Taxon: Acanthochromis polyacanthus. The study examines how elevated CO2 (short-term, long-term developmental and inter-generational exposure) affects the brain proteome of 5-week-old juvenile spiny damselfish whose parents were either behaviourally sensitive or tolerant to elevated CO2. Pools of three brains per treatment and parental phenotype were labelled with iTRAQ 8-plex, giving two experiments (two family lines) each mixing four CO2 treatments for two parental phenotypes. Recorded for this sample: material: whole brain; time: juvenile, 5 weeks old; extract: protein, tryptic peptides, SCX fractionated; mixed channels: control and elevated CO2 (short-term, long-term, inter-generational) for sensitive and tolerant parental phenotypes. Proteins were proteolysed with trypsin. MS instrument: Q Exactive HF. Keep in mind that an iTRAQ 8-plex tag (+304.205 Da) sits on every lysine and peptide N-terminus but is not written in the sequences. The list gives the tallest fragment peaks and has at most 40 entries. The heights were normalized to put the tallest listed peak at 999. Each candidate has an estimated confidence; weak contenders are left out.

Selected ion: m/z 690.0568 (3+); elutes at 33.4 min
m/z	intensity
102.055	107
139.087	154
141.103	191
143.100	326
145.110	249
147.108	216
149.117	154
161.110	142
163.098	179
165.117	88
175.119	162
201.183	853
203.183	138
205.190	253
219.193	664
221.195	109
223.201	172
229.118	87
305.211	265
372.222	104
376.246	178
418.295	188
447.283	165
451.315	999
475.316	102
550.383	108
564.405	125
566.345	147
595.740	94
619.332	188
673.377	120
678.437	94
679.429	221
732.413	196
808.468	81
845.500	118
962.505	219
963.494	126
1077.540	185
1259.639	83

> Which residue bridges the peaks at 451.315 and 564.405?
The gap is 113.090, which matches leucine or isoleucine (L/I), residue mass 113.084.

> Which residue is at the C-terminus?
Lysine (K)

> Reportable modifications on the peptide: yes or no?
No, nothing to report.

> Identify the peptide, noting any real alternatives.
1. AENLLLDADMNIK (0.99)

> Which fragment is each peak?
451.315 (y1), 564.405 (y2), 678.437 (y3), 376.246 (b1), 619.332 (b3), 732.413 (b4), 845.500 (b5), 102.055 (imm(E)), 305.211 (intact tag)